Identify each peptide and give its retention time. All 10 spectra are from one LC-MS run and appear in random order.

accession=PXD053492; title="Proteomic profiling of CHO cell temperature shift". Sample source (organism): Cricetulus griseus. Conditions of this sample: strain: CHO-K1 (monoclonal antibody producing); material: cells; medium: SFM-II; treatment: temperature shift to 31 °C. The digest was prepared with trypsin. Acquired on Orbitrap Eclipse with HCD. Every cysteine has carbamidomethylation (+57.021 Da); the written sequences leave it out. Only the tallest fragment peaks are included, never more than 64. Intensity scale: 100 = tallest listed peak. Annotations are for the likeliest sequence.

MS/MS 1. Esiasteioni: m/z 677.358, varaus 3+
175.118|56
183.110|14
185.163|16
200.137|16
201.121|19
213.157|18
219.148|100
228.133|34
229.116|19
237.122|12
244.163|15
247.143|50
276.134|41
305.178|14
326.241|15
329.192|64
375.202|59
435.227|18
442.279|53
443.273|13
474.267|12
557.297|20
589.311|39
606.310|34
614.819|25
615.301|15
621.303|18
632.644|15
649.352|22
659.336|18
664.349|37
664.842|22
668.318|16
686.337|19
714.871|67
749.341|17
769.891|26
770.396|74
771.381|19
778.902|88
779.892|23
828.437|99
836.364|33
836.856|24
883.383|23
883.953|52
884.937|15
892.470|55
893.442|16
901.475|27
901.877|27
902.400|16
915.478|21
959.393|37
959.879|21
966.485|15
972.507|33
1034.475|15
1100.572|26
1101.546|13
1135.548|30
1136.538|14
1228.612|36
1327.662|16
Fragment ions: y1 (175.12) | y3 (329.19) | y4 (442.28) | y5 (557.30) | y6 (686.34) | y8 (901.48) | y9 (972.51) | y10 (1100.57) | y11 (1228.61) | y11(2+) (614.82) | y12(2+) (664.35) | y13(2+) (714.87) | y14(2+) (778.90) | y15(2+) (828.44) | y16(2+) (892.47) | b2 (247.14) | b3 (375.20) | b4 (474.27) | y11-NH3(2+) (606.31) | y14-H2O(2+) (769.89) | y14-NH3(2+) (770.40) | y16-NH3(2+) (883.95) | a2 (219.15) | int(TV-H2O) (183.11) | int(QV-CO) (200.14) | int(TV) (201.12) | int(QV) (228.13) | int(DI) (229.12) | int(FQ) (276.13)
Candidate sequences:
  VFQVQTVQQASKEDIPGR (confident)
Retention time: 64.8 min

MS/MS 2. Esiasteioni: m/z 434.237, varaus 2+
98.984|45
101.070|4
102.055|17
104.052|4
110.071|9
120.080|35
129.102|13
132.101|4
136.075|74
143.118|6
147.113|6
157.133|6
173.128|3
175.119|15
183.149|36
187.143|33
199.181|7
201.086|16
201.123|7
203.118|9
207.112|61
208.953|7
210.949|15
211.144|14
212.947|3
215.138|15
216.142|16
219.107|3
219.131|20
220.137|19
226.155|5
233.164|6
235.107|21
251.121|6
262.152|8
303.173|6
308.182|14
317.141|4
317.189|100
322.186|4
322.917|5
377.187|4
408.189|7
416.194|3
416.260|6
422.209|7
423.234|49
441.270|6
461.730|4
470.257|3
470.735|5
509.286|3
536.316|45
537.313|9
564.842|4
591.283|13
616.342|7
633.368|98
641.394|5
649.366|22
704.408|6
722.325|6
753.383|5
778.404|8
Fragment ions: y1 (175.12) | y2 (322.19) | y3 (423.23) | y4 (536.32) | y5 (633.37) | y5(2+) (317.19) | y6 (704.41) | b2 (235.11) | y5-NH3 (616.34) | y5-H2O(2+) (308.18) | a2 (207.11) | int(PL-CO) (183.15) | int(LT-CO) (187.14) | int(PL) (211.14) | int(LT) (215.14) | imm. F (120.08) | imm. Y (136.08)
Candidate sequences:
  YAPLTFR (confident)
Retention time: 63.3 min

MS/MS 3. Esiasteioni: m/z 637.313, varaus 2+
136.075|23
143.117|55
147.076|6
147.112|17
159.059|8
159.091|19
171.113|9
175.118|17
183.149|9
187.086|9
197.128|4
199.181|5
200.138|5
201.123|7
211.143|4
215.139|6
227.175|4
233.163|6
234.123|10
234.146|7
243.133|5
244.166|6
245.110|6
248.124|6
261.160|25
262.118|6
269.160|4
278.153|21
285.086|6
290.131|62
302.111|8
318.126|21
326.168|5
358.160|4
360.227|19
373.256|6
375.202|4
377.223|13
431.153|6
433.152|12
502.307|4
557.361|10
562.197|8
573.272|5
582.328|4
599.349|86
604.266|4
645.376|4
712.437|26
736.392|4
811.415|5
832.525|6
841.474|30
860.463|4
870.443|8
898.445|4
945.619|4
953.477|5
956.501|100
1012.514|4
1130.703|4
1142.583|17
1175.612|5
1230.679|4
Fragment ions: y1 (175.12) | y3 (373.26) | y5 (599.35) | y6 (712.44) | y7 (841.47) | y8 (956.50) | y9 (1142.58) | b2 (318.13) | b3 (433.15) | b4 (562.20) | y5-NH3 (582.33) | a2 (290.13) | int(LP-CO) (183.15) | int(LP) (211.14) | int(EL-CO) (215.14) | int(EL) (243.13) | int(WD) (302.11) | int(PEV) (326.17) | int(DEL) (358.16) | int(WDE) (431.15) | imm. W (159.09)
Candidate sequences:
  MWDELPEVVR (confident)
Retention time: 94.1 min

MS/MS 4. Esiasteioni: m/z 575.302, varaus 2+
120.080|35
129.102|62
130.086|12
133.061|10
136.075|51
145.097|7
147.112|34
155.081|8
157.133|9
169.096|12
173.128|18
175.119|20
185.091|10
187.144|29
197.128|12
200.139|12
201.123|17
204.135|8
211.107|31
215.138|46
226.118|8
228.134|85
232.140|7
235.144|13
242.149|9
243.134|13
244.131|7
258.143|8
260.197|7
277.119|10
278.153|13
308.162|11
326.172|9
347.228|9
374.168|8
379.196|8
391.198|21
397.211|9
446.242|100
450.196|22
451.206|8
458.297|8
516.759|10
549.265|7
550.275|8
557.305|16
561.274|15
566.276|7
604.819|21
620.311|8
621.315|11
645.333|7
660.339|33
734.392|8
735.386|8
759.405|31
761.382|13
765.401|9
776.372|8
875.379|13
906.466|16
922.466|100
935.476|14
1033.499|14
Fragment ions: y1 (147.11) | y2 (278.15) | y4 (446.24) | y5 (561.27) | y6 (660.34) | y7 (759.41) | y8 (922.47) | b2 (228.13) | b3 (391.20) | y1-H2O (129.10) | y1-NH3 (130.09) | y9-NH3 (1033.50) | y9-H2O(2+) (516.76) | b2-NH3 (211.11) | b3-NH3 (374.17) | a2 (200.14) | int(PA) (169.10) | imm. Y (136.08)
Candidate sequences:
  VQYVVDPAMK (confident)
Retention time: 61.8 min

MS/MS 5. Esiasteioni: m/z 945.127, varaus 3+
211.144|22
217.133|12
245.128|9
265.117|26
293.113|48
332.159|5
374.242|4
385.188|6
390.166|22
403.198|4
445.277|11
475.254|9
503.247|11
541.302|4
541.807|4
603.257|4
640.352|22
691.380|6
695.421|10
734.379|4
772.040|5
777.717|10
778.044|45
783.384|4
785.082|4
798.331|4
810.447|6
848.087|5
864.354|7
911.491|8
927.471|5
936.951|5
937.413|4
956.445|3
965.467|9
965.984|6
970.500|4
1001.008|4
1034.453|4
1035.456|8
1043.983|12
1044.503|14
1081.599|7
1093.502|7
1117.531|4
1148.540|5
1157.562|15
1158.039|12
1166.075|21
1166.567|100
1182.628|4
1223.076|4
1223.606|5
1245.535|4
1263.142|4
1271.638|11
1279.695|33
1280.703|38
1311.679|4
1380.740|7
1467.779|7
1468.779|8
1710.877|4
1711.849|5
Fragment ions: y3 (374.24) | y4 (445.28) | y6 (695.42) | y7 (810.45) | y8 (911.49) | y10 (1081.60) | y10(2+) (541.30) | y11 (1182.63) | y12 (1279.70) | y12(2+) (640.35) | y13 (1380.74) | y14 (1467.78) | y16 (1710.88) | y21(2+) (1117.53) | y22(2+) (1166.08) | b2 (293.11) | b3 (390.17) | b4 (503.25) | y18-NH3(2+) (956.45) | y22-NH3(2+) (1157.56) | a2 (265.12) | a4 (475.25) | int(PFS) (332.16) | int(PFSA) (403.20) | y10(2+) M+1 (541.81) | y12 M+1 (1280.70) | y14 M+1 (1468.78)
Candidate sequences:
  YEPIPFSASMNESTPTGITDHIAQVK (confident)
Retention time: 97.2 min

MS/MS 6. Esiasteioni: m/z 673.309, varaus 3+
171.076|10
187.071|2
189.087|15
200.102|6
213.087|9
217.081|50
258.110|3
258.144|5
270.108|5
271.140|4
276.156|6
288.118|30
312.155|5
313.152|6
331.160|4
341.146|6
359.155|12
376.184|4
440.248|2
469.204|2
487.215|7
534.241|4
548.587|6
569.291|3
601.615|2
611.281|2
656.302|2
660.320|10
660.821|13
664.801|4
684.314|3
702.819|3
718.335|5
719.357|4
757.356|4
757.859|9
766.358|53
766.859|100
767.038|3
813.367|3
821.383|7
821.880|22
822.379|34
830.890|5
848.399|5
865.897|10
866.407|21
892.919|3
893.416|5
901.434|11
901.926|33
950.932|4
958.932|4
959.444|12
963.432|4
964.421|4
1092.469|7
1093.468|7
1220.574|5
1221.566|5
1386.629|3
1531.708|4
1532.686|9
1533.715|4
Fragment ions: y2 (276.16) | y4 (534.24) | y6 (719.36) | y7 (848.40) | y8 (963.43) | y9 (1092.47) | y10 (1220.57) | y11(2+) (660.32) | y13 (1531.71) | y13(2+) (766.36) | y15(2+) (865.90) | y16(2+) (901.43) | y17(2+) (958.93) | b2 (217.08) | b3 (288.12) | b4 (359.16) | b5 (487.22) | y2-H2O (258.14) | y13-H2O(2+) (757.36) | y14-H2O(2+) (821.38) | y14-NH3(2+) (821.88) | y16-NH3(2+) (892.92) | b3-H2O (270.11) | b4-H2O (341.15) | b5-H2O (469.20) | a2 (189.09) | a4 (331.16) | int(DA) (187.07) | int(AQ) (200.10) | int(PD) (213.09) | int(DAA) (258.11) | int(AAQ) (271.14) | int(PDV) (312.16) | int(PDVK) (440.25) | int(PDVKE) (569.29) | y11(2+) M+1 (660.82) | y14-NH3(2+) M+1 (822.38) | y16-NH3(2+) M+1 (893.42) | y9 M+1 (1093.47)
Candidate sequences:
  TDAAQPDVKEDEGKEEEK (confident)
Retention time: 24.0 min

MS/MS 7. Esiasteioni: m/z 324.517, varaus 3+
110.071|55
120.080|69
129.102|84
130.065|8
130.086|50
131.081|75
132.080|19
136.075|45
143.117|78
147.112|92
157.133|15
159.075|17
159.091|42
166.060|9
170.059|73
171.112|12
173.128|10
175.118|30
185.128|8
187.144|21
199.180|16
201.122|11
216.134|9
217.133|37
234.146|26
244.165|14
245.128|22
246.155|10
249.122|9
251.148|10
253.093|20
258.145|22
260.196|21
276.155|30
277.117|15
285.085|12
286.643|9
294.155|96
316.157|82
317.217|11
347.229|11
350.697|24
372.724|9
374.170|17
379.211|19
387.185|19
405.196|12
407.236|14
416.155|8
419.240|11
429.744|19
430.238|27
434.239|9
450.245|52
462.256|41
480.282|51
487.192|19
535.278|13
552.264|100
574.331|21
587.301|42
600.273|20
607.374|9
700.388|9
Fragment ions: y1 (175.12) | y3 (379.21) | y4 (450.25) | y5 (587.30) | y5(2+) (294.16) | y6 (700.39) | y6(2+) (350.70) | y7(2+) (407.24) | b2 (159.08) | y8-NH3(2+) (434.24) | a2 (131.08) | a3 (244.17) | imm. H (110.07) | imm. F (120.08)
Candidate sequences:
  SALLHAGFR (confident)
Retention time: 45.0 min

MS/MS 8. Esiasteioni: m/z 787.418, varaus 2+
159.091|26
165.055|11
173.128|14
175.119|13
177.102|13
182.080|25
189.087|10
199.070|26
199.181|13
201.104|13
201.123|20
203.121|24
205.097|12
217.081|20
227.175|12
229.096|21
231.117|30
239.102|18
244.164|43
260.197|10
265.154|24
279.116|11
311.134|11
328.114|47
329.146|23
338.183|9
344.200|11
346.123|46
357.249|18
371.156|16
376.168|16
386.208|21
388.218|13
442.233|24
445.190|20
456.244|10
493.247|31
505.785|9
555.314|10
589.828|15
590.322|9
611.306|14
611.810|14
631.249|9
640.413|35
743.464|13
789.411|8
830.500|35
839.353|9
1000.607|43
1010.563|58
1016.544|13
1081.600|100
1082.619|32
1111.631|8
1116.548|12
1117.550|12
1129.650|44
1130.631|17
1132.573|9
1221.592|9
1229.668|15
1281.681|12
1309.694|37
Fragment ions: y2 (244.16) | y3 (357.25) | y7 (743.46) | y8 (830.50) | y10 (1000.61) | y11 (1129.65) | b2 (217.08) | b3 (346.12) | b4 (445.19) | b6 (631.25) | y11-H2O (1111.63) | b2-H2O (199.07) | b3-H2O (328.11) | a2 (189.09)
Candidate sequences:
  DTEVEGLSATTLLPK (confident)
Likely co-fragmented peptide: RVIISAPSADAPMFV, charge 2, m/z 787.42; its peaks: y2 (265.15) | y4 (493.25) | b6 (640.41) | b10 (1010.56) | b11 (1081.60) | b13 (1309.69)
Retention time: 98.5 min

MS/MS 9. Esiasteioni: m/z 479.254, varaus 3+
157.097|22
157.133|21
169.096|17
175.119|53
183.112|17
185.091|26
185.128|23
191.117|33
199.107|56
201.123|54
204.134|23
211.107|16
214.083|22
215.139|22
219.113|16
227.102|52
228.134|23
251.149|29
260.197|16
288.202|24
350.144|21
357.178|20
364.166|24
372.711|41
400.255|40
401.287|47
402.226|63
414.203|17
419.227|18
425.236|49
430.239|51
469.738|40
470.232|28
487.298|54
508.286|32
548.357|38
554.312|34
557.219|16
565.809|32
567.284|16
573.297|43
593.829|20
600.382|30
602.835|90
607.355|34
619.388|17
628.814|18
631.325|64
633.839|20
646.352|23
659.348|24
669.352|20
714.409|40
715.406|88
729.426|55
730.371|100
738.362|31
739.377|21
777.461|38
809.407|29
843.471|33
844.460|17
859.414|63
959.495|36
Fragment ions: y1 (175.12) | y2 (288.20) | y3 (401.29) | y4 (548.36) | y5 (619.39) | y7 (777.46) | y10(2+) (554.31) | y11(2+) (602.84) | y11(3+) (402.23) | y12(2+) (646.35) | b13(2+) (631.33) | y11-H2O(2+) (593.83) | b3-H2O (214.08)
Candidate sequences:
  GSSPSDKGTAFIIR (confident)
Likely co-fragmented peptide: LNEILQAR, charge 2, m/z 478.78; its peaks: b2 (228.13) | b3 (357.18) | y4 (487.30) | y5 (600.38) | y6 (729.43) | y7 (843.47)
Retention time: 51.2 min

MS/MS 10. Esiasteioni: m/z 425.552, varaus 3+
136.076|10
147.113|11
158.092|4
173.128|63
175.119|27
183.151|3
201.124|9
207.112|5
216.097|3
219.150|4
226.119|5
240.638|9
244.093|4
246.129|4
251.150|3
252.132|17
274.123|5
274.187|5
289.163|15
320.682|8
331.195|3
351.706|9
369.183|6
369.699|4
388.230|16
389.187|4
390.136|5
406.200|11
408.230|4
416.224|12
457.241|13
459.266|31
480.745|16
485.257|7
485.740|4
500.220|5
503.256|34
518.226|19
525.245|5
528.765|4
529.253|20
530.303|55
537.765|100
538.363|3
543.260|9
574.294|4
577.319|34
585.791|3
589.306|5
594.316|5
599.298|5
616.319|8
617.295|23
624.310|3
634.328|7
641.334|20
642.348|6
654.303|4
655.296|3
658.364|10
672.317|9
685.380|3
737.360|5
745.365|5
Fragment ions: y1 (175.12) | y2 (274.19) | y3 (388.23) | y4 (459.27) | y5 (530.30) | y6 (658.36) | b3 (389.19) | b4 (518.23) | b5 (617.30) | y1-NH3 (158.09) | y6-NH3 (641.33) | b4-H2O (500.22)
Candidate sequences:
  KMEEVQAANVR (confident)
Retention time: 29.1 min